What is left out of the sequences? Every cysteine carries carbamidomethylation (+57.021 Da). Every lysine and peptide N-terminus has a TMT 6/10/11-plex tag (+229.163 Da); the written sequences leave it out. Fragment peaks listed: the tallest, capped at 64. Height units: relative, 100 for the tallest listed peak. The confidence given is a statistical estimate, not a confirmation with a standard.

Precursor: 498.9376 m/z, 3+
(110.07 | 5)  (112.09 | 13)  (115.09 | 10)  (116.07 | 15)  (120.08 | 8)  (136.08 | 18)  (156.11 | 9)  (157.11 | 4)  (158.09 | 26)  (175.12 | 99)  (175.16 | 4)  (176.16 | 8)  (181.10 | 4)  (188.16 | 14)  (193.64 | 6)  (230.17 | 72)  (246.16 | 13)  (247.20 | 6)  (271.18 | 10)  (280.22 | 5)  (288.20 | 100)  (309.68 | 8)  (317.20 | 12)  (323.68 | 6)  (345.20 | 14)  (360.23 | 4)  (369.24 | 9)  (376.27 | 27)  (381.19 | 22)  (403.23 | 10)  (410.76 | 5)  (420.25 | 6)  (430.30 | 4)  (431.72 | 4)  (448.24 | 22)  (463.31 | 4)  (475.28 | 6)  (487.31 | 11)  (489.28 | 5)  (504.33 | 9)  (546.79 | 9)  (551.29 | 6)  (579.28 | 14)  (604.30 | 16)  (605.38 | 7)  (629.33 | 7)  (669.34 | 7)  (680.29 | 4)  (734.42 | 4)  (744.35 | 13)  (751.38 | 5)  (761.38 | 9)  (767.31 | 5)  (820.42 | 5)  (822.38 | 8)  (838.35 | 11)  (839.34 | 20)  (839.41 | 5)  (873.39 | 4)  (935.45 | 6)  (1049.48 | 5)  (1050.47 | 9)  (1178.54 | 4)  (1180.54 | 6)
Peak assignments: 376.27: y1; 504.33: y2; 605.38: y3; 734.42: y4; 193.64: b1²⁺; 323.68: b3²⁺; 761.38: b4; 381.19: b4²⁺; 487.31: y2-NH3; 629.33: b3-NH3; 744.35: b4-NH3; 873.39: b5-NH3; 112.09: imm. R-NH3; 230.17: whole tag
Sequence: RMEDETQK (0.99)
Modified residues: only the fixed ones; Precursor neutral mass: 1493.791 Da

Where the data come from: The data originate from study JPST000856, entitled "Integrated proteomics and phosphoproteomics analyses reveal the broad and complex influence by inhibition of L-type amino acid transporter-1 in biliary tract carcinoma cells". Species of origin: Homo sapiens. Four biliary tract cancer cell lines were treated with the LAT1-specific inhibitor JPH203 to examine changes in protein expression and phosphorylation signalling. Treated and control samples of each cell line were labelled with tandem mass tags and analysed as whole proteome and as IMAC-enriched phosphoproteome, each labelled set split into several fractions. Sample conditions: strain: KKU-213; material: biliary tract cancer cells; extract: whole proteome. Protease for the digest: trypsin. The peptides were measured on Q Exactive.